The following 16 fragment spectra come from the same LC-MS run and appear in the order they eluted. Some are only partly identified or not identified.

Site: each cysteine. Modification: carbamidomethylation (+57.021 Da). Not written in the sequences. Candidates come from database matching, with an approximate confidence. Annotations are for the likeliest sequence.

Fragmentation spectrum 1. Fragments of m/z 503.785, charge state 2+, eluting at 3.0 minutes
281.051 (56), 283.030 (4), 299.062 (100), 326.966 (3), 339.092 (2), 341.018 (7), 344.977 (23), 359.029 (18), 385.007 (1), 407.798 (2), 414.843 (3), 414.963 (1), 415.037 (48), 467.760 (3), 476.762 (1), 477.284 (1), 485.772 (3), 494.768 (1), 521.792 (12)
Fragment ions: none made
Peptide call: unidentified

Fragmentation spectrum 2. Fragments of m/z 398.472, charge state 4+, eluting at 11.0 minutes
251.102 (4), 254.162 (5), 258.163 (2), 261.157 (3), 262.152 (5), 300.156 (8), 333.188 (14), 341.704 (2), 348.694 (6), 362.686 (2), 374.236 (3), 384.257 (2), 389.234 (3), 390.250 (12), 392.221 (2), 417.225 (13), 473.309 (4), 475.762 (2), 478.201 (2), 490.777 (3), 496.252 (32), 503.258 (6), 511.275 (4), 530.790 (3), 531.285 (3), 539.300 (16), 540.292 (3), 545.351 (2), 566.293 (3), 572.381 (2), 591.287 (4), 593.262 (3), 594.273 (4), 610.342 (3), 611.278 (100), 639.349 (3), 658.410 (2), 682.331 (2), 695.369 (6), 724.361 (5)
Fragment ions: none made
Peptide call: none found
Several fragments fit a peptide of similar m/z: ALDYASR (2+), giving 262.152 -> y2 | 300.156 -> b3 | 333.188 -> y3 | 496.252 -> y4 | 611.278 -> y5 | 724.361 -> y6

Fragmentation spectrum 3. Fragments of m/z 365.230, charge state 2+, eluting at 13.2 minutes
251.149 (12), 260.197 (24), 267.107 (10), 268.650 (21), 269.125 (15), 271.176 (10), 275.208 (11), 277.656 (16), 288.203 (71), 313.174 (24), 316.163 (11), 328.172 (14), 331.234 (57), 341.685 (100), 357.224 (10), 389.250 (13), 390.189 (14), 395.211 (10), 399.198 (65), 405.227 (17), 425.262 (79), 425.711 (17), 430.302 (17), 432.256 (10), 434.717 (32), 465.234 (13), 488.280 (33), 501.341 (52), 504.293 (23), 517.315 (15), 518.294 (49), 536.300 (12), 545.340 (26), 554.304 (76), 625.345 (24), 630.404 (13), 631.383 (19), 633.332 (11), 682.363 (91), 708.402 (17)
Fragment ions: 260.197 -> y2 +IK | 331.234 -> y3 +A | 430.302 -> y4 +V | 501.341 -> y5 +A
Peptide call: EVAVAIK
Conf.: fair, 80%
Not ruled out: none close
Probably mixed in: DLADGAEHLR (3+), giving 288.203 -> y2 | 425.262 -> y3 | 554.304 -> y4 | 625.345 -> y5 | 682.363 -> y6

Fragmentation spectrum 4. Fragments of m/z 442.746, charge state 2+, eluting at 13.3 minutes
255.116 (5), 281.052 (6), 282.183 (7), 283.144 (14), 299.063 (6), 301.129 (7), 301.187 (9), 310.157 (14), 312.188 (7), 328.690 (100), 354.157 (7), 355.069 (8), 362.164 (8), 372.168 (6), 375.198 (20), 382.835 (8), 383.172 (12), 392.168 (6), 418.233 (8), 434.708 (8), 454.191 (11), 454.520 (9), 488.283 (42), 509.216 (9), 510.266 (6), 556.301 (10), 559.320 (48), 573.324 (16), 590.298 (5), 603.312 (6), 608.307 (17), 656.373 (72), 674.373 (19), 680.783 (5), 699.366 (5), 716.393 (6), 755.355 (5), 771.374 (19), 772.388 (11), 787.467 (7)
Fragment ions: 375.198 -> y3 +AER | 488.283 -> y4 +L | 559.320 -> y5 +A | 656.373 -> y6 +P | 328.690 -> y6²⁺ | 282.183 -> internal PAL
Peptide call: LDPALAER
Conf.: good, 85%
Not ruled out: none close
Modified residues: none
Explained intensity: 48%
Backbone bonds with an ion: 4 of 7
Organism: Myxococcus xanthus

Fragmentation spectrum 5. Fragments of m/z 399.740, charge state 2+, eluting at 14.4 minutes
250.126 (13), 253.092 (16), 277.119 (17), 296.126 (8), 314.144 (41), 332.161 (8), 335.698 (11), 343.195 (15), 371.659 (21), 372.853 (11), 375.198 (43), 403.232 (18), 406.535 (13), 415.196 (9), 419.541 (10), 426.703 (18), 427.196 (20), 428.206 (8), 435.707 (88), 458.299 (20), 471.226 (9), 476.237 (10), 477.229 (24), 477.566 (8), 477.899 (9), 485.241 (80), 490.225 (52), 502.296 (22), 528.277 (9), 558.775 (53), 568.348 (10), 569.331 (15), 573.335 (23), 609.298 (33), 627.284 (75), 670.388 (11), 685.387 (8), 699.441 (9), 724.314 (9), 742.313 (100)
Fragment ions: none made
Peptide call: no confident match
Several fragments fit a peptide of similar m/z: NKDGIPAVVER (3+), giving 403.232 -> y3 | 415.196 -> b4 | 502.296 -> y4 | 528.277 -> b5 | 573.335 -> y5 | 670.388 -> y6

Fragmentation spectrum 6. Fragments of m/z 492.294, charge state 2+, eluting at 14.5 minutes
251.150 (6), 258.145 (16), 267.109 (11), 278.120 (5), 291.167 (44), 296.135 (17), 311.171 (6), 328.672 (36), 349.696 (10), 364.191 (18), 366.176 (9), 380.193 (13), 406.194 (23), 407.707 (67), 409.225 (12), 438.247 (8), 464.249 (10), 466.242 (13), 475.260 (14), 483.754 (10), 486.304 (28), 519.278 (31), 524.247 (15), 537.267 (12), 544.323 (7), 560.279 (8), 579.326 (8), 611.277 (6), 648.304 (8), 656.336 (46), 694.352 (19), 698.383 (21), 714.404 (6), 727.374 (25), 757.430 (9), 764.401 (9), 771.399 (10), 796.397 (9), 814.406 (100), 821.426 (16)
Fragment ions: none made
Peptide call: unidentified

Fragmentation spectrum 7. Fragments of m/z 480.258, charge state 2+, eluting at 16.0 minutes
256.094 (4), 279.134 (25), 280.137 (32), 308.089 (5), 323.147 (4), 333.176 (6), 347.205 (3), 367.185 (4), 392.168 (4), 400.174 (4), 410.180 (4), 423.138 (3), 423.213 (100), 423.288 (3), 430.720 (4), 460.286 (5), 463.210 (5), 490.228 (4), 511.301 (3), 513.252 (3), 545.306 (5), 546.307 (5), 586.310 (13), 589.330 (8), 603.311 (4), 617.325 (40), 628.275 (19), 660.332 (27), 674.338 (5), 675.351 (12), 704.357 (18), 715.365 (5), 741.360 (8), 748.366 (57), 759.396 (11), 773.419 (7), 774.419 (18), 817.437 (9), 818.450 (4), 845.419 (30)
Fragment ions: 333.176 -> y3 +DAK | 617.325 -> y6 +GNL | 748.366 -> y7 +M | 845.419 -> y8 +P | 423.213 -> y8²⁺ | 513.252 -> b5 | 741.360 -> b7 +LD | 628.275 -> internal PMGNLD
Peptide call: LPMGNLDAK with an M+1 precursor
Conf.: good, 90%
Not ruled out: none close
Modified residues: none
Explained intensity: 50%
Backbone bonds with an ion: 6 of 8

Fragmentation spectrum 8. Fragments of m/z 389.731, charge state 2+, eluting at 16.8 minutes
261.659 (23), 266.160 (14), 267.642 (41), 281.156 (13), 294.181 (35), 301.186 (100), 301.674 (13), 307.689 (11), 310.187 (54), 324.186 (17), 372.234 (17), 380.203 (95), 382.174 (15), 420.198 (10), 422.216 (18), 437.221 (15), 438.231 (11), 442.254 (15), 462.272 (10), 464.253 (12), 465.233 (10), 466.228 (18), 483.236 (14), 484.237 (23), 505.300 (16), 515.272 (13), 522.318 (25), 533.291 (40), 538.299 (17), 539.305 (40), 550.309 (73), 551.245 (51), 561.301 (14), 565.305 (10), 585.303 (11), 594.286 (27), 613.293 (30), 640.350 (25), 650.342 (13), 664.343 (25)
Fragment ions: none made
Peptide call: unknown

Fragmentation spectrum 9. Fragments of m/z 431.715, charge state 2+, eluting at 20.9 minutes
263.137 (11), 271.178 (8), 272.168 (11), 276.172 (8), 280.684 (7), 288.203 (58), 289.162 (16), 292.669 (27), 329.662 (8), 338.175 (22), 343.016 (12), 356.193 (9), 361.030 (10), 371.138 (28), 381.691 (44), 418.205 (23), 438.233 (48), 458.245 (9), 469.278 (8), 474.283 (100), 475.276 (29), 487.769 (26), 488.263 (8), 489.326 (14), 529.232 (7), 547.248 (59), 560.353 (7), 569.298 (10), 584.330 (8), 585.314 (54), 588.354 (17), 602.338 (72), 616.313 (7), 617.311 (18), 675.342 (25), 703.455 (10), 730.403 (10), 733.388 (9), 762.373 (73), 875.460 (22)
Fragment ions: none made
Peptide call: unknown
Several fragments fit a peptide of similar m/z: FKAQIYVLSKEEGGR (4+), giving 276.172 -> b2 | 289.162 -> y3 | 418.205 -> y4 | 547.248 -> y5 | 588.354 -> b5 | 675.342 -> y6 | 762.373 -> y7 | 875.460 -> y8

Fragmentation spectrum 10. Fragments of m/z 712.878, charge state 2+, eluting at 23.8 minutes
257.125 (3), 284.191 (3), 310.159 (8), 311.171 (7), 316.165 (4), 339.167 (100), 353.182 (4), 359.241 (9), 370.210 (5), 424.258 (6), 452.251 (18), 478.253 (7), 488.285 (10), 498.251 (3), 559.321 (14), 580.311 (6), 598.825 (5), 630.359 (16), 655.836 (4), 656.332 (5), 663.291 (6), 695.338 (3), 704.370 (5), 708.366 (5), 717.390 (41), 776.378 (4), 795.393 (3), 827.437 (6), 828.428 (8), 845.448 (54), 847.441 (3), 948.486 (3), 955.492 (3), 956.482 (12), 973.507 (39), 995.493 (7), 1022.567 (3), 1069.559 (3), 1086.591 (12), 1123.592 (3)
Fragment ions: none made
Peptide call: unidentified

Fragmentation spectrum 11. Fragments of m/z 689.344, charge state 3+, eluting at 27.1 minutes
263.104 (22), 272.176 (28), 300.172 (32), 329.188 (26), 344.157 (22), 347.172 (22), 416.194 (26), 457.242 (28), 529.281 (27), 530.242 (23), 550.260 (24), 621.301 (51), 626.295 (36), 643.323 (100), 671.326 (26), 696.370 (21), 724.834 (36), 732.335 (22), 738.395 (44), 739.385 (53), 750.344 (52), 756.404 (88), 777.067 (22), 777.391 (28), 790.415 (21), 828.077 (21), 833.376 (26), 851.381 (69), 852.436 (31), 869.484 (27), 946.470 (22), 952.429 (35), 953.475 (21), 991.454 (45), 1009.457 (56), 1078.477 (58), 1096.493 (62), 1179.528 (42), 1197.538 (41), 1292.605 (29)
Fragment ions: none made
Peptide call: not identified

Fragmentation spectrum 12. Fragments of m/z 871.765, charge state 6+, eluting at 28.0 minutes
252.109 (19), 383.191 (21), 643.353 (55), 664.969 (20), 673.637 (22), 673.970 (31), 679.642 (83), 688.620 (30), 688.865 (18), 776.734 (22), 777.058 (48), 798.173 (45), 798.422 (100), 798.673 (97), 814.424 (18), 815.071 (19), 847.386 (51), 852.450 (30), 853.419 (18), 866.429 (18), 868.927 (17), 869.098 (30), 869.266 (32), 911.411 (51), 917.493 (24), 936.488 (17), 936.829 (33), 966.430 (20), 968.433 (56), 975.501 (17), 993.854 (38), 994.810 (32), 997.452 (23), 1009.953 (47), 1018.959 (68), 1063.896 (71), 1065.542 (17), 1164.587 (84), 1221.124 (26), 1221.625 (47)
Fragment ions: none made
Peptide call: no peptide assigned

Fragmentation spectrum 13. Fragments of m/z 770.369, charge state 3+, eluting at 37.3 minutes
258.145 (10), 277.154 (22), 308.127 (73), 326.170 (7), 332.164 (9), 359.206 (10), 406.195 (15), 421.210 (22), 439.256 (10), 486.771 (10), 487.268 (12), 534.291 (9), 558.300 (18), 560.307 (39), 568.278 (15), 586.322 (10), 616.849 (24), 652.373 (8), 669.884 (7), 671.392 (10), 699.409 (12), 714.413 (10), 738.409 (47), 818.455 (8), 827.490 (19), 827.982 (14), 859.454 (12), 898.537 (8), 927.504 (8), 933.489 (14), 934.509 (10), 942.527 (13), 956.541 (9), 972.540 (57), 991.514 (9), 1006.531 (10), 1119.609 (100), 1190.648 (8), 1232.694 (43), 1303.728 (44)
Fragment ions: 359.206 -> y3 +PSR | 487.268 -> y4 +Q | 558.300 -> y5 +A | 671.392 -> y6 +L | 818.455 -> y7 +F | 933.489 -> y8 +D
Peptide call: GALMEETGNSSWLDFLAQPSR
Conf.: good, 90%
Not ruled out: none close
Modified residues: none
Explained intensity: 9%
Backbone bonds with an ion: 6 of 20

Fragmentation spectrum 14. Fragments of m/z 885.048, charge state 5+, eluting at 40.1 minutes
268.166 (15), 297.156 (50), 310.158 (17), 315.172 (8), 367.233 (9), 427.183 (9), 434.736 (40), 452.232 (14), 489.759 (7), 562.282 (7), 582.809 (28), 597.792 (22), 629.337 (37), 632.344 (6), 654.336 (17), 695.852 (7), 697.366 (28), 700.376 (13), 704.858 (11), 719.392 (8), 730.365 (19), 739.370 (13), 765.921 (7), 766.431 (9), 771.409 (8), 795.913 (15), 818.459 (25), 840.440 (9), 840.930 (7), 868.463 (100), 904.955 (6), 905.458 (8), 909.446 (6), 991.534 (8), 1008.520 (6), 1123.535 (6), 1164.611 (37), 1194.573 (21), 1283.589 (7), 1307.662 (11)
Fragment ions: none made
Peptide call: unidentified

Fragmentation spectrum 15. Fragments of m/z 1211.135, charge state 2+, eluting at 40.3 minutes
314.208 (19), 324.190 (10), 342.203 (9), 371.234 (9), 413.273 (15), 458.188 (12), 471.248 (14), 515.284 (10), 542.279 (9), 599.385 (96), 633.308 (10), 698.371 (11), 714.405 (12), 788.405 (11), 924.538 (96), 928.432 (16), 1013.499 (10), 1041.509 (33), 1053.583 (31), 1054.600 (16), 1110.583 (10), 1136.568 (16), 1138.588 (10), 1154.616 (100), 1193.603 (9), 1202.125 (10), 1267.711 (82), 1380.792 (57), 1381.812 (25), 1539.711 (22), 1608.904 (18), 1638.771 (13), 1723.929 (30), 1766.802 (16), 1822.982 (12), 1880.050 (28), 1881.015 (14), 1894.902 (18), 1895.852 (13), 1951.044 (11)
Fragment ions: none made
Peptide call: no confident match
Several fragments fit a peptide of similar m/z: EVLEAGVDDLLITEPLDPLELK (2+), giving 342.203 -> b3 | 471.248 -> b4 | 542.279 -> b5 | 698.371 -> b7 | 714.405 -> y6 | 924.538 -> y8 | 928.432 -> b9 | 1041.509 -> b10 | 1053.583 -> y9 | 1267.711 -> y11 | 1380.792 -> y12 | 1608.904 -> y14 | 1723.929 -> y15

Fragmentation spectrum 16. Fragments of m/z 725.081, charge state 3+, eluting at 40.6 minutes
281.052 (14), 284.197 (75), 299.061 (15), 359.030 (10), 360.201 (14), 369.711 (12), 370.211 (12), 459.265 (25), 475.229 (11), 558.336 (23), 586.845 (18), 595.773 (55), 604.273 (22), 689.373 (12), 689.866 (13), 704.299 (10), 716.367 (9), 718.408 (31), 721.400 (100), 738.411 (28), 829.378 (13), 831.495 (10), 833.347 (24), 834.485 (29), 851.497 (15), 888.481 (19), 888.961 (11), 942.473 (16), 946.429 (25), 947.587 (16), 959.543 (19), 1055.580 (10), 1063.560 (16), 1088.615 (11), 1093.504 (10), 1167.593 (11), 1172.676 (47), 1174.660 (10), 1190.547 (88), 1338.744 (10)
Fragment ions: none made
Peptide call: unknown
Several fragments fit a peptide of similar m/z: QLVSVAASLIPFLENDDANR (3+), giving 360.201 -> y3 | 475.229 -> y4 | 704.299 -> y6 | 946.429 -> y8 | 1190.547 -> y10

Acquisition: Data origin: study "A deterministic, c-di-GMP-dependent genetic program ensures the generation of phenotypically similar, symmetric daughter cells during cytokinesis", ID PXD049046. The biological material was derived from Myxococcus xanthus. Conditions of this sample: material: cells; treatment: biotin 100 µM and cephalexin 35 µg/ml; time: 4 h; medium: 1% CTT liquid medium; extract: streptavidin enrichment of biotinylated proteins, on-bead tryptic digest. Digestion enzyme: trypsin. How were the spectra acquired? On Orbitrap Exploris 480, using HCD.